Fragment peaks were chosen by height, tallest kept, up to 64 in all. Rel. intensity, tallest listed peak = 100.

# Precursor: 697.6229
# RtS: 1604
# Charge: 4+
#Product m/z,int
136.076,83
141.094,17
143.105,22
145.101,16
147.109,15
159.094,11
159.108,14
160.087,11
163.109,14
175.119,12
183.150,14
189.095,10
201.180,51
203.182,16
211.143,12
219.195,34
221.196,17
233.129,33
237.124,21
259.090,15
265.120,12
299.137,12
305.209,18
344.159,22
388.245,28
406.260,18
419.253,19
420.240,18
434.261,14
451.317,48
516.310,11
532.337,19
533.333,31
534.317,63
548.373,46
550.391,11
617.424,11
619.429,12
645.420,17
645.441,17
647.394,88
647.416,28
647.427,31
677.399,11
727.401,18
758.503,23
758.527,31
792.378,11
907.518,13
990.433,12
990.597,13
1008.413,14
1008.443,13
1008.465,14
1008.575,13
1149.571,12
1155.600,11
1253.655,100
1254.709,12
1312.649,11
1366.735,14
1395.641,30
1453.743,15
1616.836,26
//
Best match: [iTRAQ8plex]-TQLPYTYYSLPYC[Carbamidomethyl]RPEK[iTRAQ8plex]
Probability: 99%
Not ruled out: none
Mods: an iTRAQ 8-plex tag on the N-terminus, carbamidomethylation on C13 and an iTRAQ 8-plex tag on K17
Elemental formula: C115[13C]14H195N29[15N]2O35S
Precursor mass error: +2.2 ppm
Explained intensity: 35%
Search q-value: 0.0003
Species: Arachis hypogaea
Ion assignments: 451.32 y1, 1253.66 y7, 1366.74 y8, 727.40 y9^2+, 1616.84 y10, 406.26 b1, 534.32 b2, 647.39 b3, 907.52 b5, 1008.58 b6, 516.31 b2-18, 136.08 imm Y, 305.21 whole tag

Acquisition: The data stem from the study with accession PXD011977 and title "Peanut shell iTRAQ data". The analysed material came from Arachis hypogaea. Experimental condition: run type: fraction series; material: shell; extract: high-pH reversed-phase peptide fraction; itraq channels: mixed treatment conditions. Proteins were proteolysed with trypsin. Instrument = TripleTOF 5600.